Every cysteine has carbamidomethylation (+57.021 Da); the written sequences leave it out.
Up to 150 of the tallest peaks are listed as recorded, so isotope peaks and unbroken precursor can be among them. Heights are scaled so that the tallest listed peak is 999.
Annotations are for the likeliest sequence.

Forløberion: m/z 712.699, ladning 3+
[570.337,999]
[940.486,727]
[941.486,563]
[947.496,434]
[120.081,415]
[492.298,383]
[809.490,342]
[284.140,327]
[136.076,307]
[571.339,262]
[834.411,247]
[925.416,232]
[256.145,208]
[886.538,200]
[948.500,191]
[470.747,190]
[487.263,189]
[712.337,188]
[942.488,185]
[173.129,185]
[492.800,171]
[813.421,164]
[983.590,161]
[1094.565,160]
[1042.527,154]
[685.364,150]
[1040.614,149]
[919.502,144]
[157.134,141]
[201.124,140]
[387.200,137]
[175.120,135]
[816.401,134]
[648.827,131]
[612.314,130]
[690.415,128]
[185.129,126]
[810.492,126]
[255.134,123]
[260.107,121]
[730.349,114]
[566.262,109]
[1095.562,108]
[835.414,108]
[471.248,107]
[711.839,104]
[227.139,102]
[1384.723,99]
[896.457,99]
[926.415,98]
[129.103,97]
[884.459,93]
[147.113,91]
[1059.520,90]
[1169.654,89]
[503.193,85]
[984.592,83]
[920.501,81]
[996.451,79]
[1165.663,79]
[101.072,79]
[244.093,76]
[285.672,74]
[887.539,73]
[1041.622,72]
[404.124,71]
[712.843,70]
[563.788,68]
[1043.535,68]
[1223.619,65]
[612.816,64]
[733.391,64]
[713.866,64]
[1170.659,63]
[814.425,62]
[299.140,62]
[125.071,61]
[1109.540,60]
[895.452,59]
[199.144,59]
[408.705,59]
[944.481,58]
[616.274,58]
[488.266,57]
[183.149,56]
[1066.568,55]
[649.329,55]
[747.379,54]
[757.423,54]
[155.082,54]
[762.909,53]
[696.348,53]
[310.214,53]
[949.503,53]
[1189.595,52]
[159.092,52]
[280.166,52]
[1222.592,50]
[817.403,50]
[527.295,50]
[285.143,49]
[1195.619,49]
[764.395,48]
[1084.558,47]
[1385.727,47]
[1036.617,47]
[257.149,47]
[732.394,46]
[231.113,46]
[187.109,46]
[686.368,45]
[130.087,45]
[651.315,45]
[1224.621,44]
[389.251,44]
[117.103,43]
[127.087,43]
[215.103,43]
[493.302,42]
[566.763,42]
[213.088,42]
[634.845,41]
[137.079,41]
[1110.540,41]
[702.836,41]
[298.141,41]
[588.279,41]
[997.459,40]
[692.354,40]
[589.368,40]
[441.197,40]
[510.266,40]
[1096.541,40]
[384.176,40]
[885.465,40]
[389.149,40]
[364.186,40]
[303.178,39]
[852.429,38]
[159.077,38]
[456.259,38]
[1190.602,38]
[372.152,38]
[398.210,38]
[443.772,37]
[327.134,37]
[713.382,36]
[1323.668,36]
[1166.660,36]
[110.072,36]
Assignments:
m/z 175.12: y1+
m/z 303.18: y2+
m/z 570.34: y5+
m/z 285.67: y5++
m/z 685.36: y6+
m/z 813.42: y7+
m/z 884.46: y8+
m/z 1042.53: y10+
m/z 1189.60: y11+
m/z 527.30: b4+
m/z 747.38: b6+
m/z 834.41: b7+
m/z 947.50: b8+
m/z 1094.57: b9+
m/z 1195.62: b10+
m/z 1323.67: b12+
m/z 456.26: y4-NH3+
m/z 398.21: y7-H2O++
m/z 127.09: b2-NH3++
m/z 510.27: b4-NH3+
m/z 730.35: b6-NH3+
m/z 816.40: b7-H2O+
m/z 408.71: b7-H2O++
m/z 919.50: a8+
m/z 1066.57: a9+
m/z 372.15: GAQD internal
m/z 101.07: immonium Q
m/z 120.08: immonium F
m/z 136.08: immonium Y
m/z 137.08: immonium Y iso1
m/z 571.34: y5+ iso1
m/z 686.37: y6+ iso1
m/z 814.43: y7+ iso1
m/z 817.40: b7-H2O+ iso1
m/z 835.41: b7+ iso1
m/z 885.47: y8+ iso1
m/z 920.50: a8+ iso1
m/z 948.50: b8+ iso1
m/z 949.50: b8+ iso2
m/z 1043.54: y10+ iso1
m/z 1095.56: b9+ iso1
m/z 1190.60: y11+ iso1
Assignment: RLQEYGSIFTGAQDPGLQR (confidence 99%)
Calculated mass: 2135.0760 Da; Matched intensity: 35%; Cleavages seen: 12 of 18

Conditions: The sample was obtained from Homo sapiens. The sample: material: bladder tissue; method: LC-MS/MS, Q Exactive HF. Dissociation method: HCD.